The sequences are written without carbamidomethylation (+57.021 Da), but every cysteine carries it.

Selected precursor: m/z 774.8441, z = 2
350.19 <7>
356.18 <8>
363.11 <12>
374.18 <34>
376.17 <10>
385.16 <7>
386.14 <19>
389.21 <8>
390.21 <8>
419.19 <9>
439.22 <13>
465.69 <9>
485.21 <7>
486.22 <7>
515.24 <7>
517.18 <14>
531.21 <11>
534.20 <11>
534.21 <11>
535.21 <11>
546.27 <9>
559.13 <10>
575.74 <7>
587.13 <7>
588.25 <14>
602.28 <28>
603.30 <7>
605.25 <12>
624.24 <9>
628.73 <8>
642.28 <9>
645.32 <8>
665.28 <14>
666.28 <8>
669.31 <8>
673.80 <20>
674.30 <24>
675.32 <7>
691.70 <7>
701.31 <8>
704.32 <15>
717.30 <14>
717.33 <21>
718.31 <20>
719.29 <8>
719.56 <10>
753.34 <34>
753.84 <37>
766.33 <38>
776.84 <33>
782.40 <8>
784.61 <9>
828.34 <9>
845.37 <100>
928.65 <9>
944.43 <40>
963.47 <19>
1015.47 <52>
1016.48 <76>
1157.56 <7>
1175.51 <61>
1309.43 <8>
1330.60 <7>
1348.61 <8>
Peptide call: MAK[Carbamyl]CAVQDYTYR - probable
Mods: carbamylation on K3
Chemical formula: C65H101N19O21S2
Monoisotopic mass: 1547.6861 Da
Precursor mass error: -8.0 ppm
Cleavages seen: 8 of 11
Fragment ions:
m/z 845.37: y6+
m/z 1175.51: y9+
m/z 1015.47: y8+
m/z 944.43: y7+
m/z 766.33: precursor-NH3++
m/z 374.18: b3+
m/z 602.28: y4+
m/z 674.30: y10++ iso1
m/z 717.33: y5+
m/z 673.80: y10++
m/z 704.32: b6+
m/z 517.18: b4-NH3+
m/z 588.25: y9++
m/z 665.28: y10-NH3++
m/z 439.22: y3+
m/z 605.25: b5+
m/z 534.21: b4+
m/z 828.34: y6-NH3+
m/z 465.69: b8-NH3++

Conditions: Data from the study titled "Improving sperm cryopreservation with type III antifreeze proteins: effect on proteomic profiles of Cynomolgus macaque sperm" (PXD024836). Conditions of this sample: organism: Macaca fascicularis; material: sperm. The digestion used trypsin. The measurements were made on timsTOF Pro.